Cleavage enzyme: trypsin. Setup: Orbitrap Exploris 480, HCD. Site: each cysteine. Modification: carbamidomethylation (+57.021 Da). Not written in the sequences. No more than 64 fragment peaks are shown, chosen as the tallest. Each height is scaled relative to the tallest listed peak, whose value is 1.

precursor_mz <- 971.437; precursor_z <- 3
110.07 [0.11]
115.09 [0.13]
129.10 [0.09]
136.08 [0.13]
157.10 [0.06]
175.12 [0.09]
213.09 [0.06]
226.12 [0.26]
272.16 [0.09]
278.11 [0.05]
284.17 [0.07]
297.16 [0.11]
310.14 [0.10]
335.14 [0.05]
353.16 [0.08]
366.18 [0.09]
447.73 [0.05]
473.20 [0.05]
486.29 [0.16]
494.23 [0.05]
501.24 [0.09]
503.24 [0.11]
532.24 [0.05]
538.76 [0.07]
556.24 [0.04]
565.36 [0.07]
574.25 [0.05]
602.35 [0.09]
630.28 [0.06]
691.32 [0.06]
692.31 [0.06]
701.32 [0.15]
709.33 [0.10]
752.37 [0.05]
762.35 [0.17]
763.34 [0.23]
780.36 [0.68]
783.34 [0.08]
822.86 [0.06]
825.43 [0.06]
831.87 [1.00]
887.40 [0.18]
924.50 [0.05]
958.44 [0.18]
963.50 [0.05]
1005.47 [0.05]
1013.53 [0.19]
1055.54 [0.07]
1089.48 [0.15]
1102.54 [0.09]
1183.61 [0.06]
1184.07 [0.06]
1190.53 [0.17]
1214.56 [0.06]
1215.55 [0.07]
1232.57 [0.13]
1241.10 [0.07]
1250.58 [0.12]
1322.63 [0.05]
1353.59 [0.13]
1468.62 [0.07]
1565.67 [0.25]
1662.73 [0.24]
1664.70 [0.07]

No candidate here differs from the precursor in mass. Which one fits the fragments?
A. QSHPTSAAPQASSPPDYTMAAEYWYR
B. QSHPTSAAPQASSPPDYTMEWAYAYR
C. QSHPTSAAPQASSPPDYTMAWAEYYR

C, peptide QSHPTSAAPQASSPPDYTMAWAEYYR.

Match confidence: very strong, 99%
Assigned peaks: {"831.87": "y13(2+)", "780.36": "b8", "226.12": "internal PQ", "1565.67": "y12", "1662.73": "y13", "763.34": "b8-NH3", "958.44": "y7", "887.40": "y6", "762.35": "b8-H2O", "1190.53": "y9", "701.32": "y5", "1089.48": "y8", "1232.57": "b13-H2O", "1353.59": "y10", "136.08": "immonium Y", "1250.58": "b13", "110.07": "immonium H", "297.16": "internal APQ", "503.24": "b10(2+)", "709.33": "b7", "310.14": "internal PPD", "501.24": "y3", "175.12": "y1", "353.16": "b3", "783.34": "y12(2+)", "1468.62": "y11", "538.76": "b11(2+)", "630.28": "y4", "822.86": "y13-H2O(2+)", "691.32": "b7-H2O", "213.09": "internal PD", "473.20": "internal PPDY", "1005.47": "b10", "574.25": "internal PPDYT", "752.37": "a8", "335.14": "b3-H2O", "494.23": "b10-H2O(2+)"}